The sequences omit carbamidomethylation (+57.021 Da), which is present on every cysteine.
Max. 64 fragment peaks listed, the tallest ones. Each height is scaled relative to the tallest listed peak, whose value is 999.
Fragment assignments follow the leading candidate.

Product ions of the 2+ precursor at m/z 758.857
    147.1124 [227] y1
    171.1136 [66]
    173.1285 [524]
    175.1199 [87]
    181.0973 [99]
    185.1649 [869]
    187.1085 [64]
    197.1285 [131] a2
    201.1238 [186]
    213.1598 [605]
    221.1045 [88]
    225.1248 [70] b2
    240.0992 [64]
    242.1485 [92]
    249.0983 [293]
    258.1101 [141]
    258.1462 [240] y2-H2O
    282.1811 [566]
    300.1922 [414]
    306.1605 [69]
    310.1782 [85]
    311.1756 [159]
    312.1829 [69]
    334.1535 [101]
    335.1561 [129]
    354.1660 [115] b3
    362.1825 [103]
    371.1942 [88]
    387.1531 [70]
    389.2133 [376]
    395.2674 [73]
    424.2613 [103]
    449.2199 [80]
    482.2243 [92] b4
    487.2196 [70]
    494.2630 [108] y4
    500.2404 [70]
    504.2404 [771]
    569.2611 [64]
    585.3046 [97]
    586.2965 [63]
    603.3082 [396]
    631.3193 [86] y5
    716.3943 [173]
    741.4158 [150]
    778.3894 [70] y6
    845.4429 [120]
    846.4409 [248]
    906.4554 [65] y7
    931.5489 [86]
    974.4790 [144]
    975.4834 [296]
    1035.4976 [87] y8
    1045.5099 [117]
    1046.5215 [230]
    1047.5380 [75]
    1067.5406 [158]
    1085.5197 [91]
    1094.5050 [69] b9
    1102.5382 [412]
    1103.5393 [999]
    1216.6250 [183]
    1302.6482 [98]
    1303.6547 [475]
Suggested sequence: [Gln->pyro-Glu]-QLEQEQFHAFEK
Confidence in the match: 0.90
PTMs: cyclisation to pyroglutamate on the N-terminus; Molecular formula: C69H97N17O22; Theoretical neutral mass: 1515.6994 Da; Share of listed intensity explained: 11%; Bonds covered: 9 of 11; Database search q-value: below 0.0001; Protein: STAM-binding protein (Stambp, Q8R424); Location: 156-167; Species: Rattus norvegicus; Observed mass: 1515.699 Da
Apparently also in the isolation window: LVSIGAEEIVDGNAK (2+, m/z 757.91): 213.1598 [b2]; 300.1922 [b3]; 389.2133 [y4]; 504.2404 [y5]; 603.3082 [y6]; 716.3943 [y7]; 845.4429 [y8]; 974.4790 [y9]; 1102.5382 [y11]

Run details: Species of origin: Rattus norvegicus. Sample conditions: strain: Sprague-Dawley; material: liver; treatment: disulfiram; dose: 100 mg/kg body weight; medium: standard diet; time: 12 weeks. Protease for the digest: trypsin. The spectra come from Q Exactive, and fragmentation was by HCD.